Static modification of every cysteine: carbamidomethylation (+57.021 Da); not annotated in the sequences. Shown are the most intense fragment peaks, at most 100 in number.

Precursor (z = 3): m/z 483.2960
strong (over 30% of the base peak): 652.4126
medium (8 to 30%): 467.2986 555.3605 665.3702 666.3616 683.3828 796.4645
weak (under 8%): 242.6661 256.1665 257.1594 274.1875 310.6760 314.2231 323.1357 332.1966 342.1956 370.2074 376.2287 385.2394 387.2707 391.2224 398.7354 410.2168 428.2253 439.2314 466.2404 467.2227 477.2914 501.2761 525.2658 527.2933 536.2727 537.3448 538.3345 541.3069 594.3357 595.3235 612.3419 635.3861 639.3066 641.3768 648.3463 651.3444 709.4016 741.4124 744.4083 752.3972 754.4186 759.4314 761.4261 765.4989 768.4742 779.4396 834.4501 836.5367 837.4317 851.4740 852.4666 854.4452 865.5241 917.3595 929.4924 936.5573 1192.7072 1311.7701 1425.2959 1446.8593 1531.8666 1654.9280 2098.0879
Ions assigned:
- y5, 652.4126
- y6 +I, 765.4989
- y7 +A, 836.5367
- b6, 612.3419
- b7 +A, 683.3828
- b7^2, 342.1956
- b8 +I, 796.4645
- b8^2, 398.7354
- y5-17, 635.3861
- b6-18, 594.3357
- b6-17, 595.3235
- b7-18, 665.3702
- b7-17, 666.3616
- b8-17, 779.4396
- a8, 768.4742
- precursor-18^3, 477.2914
ID: LRDLGGAILRHAR
Confidence in the match: 50%
Neutral mass: 1446.866 Da

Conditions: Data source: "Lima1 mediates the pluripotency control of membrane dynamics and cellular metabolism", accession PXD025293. Sample: Mus musculus. Experimental condition: treatment: proximity-dependent biotinylation of Lima1 interactors; extract: anti-biotin antibody enrichment of biotinylated peptides. Digested with trypsin. Instrument for these spectra: timsTOF Pro. Multiply charged fragments may be listed at their singly charged m/z, since the data were charge-deconvoluted.